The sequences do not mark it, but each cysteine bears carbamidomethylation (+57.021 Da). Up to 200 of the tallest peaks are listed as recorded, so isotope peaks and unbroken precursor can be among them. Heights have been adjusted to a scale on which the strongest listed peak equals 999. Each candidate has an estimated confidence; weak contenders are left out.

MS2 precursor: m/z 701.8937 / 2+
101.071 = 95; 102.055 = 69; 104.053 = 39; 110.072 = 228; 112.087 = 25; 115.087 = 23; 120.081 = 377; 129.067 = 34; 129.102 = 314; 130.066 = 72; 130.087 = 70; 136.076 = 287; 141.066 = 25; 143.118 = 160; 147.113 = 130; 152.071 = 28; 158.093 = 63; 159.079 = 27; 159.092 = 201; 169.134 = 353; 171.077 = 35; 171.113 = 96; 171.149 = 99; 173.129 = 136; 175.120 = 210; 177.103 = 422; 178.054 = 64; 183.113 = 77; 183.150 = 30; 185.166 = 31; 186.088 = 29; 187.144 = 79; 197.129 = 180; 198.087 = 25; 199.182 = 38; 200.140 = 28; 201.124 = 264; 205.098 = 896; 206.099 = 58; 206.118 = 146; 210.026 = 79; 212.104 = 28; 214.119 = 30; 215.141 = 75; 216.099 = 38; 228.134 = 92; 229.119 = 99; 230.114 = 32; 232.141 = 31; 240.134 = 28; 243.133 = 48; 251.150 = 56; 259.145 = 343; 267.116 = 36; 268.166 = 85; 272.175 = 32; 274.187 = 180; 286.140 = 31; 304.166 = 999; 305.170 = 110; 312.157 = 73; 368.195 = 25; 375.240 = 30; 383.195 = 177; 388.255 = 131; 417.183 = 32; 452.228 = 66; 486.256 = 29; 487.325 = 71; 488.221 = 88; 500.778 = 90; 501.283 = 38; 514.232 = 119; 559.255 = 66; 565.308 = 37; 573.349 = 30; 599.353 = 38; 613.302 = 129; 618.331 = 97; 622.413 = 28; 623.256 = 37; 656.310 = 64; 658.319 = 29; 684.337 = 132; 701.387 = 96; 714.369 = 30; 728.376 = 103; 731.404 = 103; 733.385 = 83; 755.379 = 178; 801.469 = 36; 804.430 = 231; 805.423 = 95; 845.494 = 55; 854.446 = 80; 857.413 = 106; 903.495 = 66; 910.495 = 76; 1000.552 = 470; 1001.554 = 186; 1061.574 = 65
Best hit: GFVVPVADMVAAVK (0.99)
Elemental formula: C65H107N15O17S
Precursor mass error: +2.7 ppm
Matched intensity: 45%
Cleavages seen: 8 of 13
Observed mass: 1401.773 Da
Order taken from the database: G1-F2, A7-M9, A11-V13
Ions assigned:
y1 147.11
y4 388.26
y5 487.33
y8 804.43
y9 903.50
y10 1000.55
y10++ 500.78
b2 205.10
b3 304.17
b6 599.35
y1-H2O 129.10
y1-NH3 130.09
a2 177.10
internal PVA 268.17
internal VAD 286.14
internal PVAD 383.20
internal VADM 417.18
internal PVADM 514.23
internal PVADMV 613.30
Imm-M 104.05
Imm-F 120.08
b2 isotope 206.10
b3 isotope 305.17
y10++ isotope 501.28
y10 isotope 1001.55

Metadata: Source species: Toxoplasma gondii RH. Recorded for this sample: strain: RH; material: tachyzoites (purified from human foreskin fibroblasts); treatment: biotin 160 µM; time: 18 h; medium: D10 medium on human foreskin fibroblasts; extract: streptavidin pull-down of biotinylated proteins, on-bead trypsin digest. The digesting enzyme was trypsin. Spectrometer: Q Exactive.